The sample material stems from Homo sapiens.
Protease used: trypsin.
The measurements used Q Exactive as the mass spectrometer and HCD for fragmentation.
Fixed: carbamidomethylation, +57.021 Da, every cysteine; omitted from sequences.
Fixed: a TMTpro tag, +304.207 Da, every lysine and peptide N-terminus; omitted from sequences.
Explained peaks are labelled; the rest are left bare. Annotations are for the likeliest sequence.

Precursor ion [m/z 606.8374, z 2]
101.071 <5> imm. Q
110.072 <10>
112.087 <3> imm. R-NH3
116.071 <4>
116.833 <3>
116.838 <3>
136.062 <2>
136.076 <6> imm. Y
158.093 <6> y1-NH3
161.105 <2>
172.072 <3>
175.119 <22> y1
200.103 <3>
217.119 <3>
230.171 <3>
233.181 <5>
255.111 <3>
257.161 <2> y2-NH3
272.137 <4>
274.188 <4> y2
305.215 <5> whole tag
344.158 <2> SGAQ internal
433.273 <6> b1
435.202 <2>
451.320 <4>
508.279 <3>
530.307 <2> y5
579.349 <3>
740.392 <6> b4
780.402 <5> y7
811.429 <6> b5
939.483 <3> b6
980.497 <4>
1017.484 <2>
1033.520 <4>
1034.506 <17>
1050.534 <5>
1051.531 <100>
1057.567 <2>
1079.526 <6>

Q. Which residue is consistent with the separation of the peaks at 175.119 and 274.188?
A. Subtraction gives 99.069, which matches the residue mass of valine (V) (99.068).

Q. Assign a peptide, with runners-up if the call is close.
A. QYSGAQVR
Estimated confidence: 99%

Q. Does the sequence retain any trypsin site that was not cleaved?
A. No.